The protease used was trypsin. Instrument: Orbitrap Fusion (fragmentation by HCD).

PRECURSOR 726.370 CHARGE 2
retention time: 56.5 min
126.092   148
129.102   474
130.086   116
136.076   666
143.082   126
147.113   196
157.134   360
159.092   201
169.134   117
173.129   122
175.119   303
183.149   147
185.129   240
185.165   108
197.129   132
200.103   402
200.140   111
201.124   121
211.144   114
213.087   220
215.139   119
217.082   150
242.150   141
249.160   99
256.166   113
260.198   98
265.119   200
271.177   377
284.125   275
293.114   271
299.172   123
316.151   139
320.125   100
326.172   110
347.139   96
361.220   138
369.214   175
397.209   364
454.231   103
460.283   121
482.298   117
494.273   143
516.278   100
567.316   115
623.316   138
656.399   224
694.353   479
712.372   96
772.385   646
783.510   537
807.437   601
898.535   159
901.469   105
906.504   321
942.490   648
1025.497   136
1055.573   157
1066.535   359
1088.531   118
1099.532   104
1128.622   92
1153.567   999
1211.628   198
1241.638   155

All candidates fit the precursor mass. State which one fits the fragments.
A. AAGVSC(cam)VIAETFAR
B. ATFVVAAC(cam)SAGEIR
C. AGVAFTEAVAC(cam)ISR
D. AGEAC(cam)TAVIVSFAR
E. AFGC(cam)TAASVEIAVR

Which one? A, AAGVSC(cam)VIAETFAR. b and y ions with a match: 11 for A, 1 for B, 3 for C, 1 for D and 1 for E.

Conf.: confident
Peak annotations: 1153.567 is y(10) | 807.437 is y(7) | 694.353 is y(6) | 200.103 is b(3) | 271.177 is a(4) | 1066.535 is y(9) | 906.504 is y(8) | 175.119 is y(1) | 494.273 is y(4) | 623.316 is y(5) | 143.082 is b(2) | 299.172 is b(4) | 347.139 is VSC(cam) internal
Probable co-eluting peptide: LPDAIGIPEEELR/2 at m/z 726.39, with 211.144 is b(2) | 326.172 is b(3) | 397.209 is b(4) | 567.316 is b(6) | 772.385 is y(6) | 942.490 is y(8) | 1055.573 is y(9) | 1241.638 is y(11)